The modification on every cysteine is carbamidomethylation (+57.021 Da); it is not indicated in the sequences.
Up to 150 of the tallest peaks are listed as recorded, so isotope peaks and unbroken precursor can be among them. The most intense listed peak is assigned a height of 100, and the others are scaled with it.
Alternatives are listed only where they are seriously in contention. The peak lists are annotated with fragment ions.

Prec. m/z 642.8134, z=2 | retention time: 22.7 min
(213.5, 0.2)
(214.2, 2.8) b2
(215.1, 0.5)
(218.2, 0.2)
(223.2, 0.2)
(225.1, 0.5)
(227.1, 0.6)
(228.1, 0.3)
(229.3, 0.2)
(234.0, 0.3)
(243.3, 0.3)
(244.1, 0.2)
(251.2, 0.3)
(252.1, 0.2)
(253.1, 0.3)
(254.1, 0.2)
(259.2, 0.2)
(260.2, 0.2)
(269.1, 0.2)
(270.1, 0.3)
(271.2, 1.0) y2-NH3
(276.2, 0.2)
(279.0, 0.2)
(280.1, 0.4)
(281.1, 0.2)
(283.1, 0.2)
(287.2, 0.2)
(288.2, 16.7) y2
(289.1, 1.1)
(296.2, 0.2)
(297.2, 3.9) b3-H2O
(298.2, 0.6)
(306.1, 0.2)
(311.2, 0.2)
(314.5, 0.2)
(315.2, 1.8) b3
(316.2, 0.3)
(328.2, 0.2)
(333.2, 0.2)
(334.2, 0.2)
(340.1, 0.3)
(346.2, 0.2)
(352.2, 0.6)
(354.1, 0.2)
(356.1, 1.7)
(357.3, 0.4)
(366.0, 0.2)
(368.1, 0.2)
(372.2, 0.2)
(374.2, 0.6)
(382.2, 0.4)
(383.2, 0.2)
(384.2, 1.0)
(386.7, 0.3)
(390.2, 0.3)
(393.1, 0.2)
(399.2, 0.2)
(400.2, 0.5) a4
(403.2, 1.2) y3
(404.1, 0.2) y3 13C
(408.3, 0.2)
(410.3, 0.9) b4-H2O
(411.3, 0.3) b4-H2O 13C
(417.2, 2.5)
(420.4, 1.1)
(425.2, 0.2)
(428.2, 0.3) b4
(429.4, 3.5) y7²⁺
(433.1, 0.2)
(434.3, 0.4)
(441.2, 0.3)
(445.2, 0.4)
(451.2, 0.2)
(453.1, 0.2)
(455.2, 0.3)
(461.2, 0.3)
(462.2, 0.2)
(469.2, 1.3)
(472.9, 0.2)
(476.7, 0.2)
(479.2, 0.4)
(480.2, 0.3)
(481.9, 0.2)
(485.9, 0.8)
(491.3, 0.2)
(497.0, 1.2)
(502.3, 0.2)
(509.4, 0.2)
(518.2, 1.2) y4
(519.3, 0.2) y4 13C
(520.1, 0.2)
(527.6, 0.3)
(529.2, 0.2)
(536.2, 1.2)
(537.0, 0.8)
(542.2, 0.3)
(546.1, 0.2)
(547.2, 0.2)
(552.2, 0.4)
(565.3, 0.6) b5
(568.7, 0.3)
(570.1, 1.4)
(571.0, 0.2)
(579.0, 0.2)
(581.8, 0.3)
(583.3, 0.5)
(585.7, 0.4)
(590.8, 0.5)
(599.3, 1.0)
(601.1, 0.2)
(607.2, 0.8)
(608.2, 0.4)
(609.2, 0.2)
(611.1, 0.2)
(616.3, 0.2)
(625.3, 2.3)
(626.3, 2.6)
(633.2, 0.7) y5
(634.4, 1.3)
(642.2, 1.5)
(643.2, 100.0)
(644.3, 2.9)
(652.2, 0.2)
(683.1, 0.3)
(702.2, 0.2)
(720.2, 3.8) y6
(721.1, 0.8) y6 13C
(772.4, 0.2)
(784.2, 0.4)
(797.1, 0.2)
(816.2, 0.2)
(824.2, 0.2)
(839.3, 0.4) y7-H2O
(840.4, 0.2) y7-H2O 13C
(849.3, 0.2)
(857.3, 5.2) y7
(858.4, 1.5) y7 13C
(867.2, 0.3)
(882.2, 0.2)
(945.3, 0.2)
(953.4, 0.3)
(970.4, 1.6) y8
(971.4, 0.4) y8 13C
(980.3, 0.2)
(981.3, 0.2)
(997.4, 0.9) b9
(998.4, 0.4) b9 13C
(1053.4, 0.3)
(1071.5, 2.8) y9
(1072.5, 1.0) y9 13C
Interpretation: NVTIHSDDDLR
Conf.: 99%
Alternative assignments: none
Modifications: none
Matched intensity: 26%
From protein: Uncharacterized ABC transporter ATP-binding protein YhaQ (yhaQ, C0SPB4)
Neutral mass: 1283.612 Da
Order taken from the database: N1-V2, L10-R11

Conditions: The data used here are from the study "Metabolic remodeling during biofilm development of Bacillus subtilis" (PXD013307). The biological material was derived from Bacillus subtilis subsp. subtilis NCIB 3610 = ATCC 6051 = DSM 10. Sample conditions: strain: NCIB 3610; material: pellicle biofilm cells; time: 28 h. Digestion was done with trypsin. Fragmented using HCD. Fragment m/z values are accurate only to about 0.5.